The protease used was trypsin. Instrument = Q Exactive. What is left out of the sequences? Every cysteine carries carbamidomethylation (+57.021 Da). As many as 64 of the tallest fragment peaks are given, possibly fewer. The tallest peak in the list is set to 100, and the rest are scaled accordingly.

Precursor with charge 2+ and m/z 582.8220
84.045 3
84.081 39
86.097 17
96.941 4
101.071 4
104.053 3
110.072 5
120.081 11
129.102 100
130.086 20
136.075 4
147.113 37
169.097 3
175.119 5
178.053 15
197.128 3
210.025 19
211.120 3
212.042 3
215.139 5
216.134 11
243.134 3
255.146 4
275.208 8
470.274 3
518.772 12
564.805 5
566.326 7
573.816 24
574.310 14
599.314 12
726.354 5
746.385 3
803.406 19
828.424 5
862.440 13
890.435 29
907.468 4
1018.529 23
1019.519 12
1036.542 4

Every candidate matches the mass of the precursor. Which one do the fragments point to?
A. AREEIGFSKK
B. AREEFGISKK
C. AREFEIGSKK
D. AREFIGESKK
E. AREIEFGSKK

Answer: E

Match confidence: 0.99
Matched peaks:
  84.05 immonium E-H2O
  84.08 immonium K-NH3
  86.10 immonium L/I
  120.08 immonium F
  129.10 y(1)-H2O
  130.09 y(1)-NH3
  147.11 y(1)
  211.12 b(2)-NH3
  215.14 int. EI-CO
  216.13 int. SK
  243.13 int. EI
  275.21 y(2)
  470.27 b(4)
  566.33 y(5)
  573.82 precursor-H2O++
  574.31 precursor-NH3++
  599.31 b(5)
  746.39 b(6)
  803.41 b(7)
  862.44 a(8)
  890.44 b(8)
  1018.53 b(9)